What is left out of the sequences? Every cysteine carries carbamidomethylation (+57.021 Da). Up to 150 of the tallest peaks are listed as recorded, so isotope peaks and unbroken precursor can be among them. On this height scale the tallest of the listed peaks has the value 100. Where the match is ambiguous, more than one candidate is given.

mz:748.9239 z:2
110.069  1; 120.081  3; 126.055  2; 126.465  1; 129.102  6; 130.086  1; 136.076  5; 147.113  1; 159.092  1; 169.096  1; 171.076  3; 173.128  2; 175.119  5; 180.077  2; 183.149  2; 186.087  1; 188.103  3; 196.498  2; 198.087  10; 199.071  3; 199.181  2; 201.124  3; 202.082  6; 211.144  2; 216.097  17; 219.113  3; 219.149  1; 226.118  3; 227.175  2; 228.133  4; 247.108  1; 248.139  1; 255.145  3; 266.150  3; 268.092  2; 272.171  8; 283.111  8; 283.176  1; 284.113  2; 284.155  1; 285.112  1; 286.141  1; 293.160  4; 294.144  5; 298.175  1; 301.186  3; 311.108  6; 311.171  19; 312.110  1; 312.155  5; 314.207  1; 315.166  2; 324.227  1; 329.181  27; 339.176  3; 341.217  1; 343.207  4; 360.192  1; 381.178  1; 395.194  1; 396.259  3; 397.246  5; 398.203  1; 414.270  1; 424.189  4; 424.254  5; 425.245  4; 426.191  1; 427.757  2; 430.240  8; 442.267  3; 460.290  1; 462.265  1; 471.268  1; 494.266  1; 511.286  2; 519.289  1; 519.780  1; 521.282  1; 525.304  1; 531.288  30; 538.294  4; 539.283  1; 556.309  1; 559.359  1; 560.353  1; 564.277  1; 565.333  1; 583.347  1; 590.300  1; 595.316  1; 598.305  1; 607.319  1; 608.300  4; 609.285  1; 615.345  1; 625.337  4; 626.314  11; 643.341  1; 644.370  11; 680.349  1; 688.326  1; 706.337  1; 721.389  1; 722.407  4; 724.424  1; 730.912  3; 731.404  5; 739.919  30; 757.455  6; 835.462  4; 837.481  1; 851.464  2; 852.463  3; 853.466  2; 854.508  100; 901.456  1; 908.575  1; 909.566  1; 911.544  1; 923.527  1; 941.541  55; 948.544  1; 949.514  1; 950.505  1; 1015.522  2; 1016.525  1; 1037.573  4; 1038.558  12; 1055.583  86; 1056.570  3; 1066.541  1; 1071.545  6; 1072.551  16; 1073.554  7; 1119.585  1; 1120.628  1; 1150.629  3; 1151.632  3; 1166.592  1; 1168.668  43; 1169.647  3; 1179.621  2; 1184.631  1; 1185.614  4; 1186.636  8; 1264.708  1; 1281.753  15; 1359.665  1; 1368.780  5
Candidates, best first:
  QSLLNSPLITSAPR (high, 99%)
Formula: C65H113N19O21
Calculated monoisotopic mass: 1495.8358 Da
Precursor error: -1.7 ppm
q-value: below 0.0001
Residues whose order the peaks leave open: none
Explained peaks: int AP = 169.096 | int SL-CO = 173.128 | y1 = 175.119 | int PL-CO = 183.149 | a2 = 188.103 | b2-H2O = 198.087 | b2-NH3 = 199.071 | int LL-CO = 199.181 | int SL = 201.124 | int NS = 202.082 | int PL = 211.144 | b2 = 216.097 | int LL = 227.175 | int LN = 228.133 | y2-NH3 = 255.145 | y2 = 272.171 | int SPL = 298.175 | a3 = 301.186 | b3-H2O = 311.171 | b3-NH3 = 312.155 | int SLL = 314.207 | int LNS = 315.166 | int PLI = 324.227 | b3 = 329.181 | int LLN = 341.217 | y3 = 343.207 | a4 = 414.270 | b4-H2O = 424.254 | y8^2 = 427.757 | y4 = 430.240 | b4 = 442.267 | y9-H2O^2 = 462.265 | y10-H2O^2 = 519.289 | y10-NH3^2 = 519.780 | y5 = 531.288 | b5-H2O = 538.294 | b5-NH3 = 539.283 | b5 = 556.309 | int PLITSA = 583.347 | a6 = 615.345 | b6-NH3 = 626.314 | b6 = 643.341 | y6 = 644.370 | parent-H2O^2 = 739.919 | y7 = 757.455 | b8-H2O = 835.462 | y8-NH3 = 837.481 | y8 = 854.508 | y9-H2O = 923.527 | y9 = 941.541 | b9-H2O = 948.544 | y10-H2O = 1037.573 | y10-NH3 = 1038.558 | y10 = 1055.583 | y11-NH3 = 1151.632 | y11 = 1168.668 | y12 = 1281.753 | y13 = 1368.780

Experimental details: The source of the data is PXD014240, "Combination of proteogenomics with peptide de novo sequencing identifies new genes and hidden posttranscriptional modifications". The material is from Sordaria macrospora. Sample conditions: strain: R19027 (wild type); genotype: wild type; genome: PRJNA391581; material: mycelium; time: 7 days; medium: BMM liquid medium; method: trypsin digestion, pH 8. Digested with trypsin.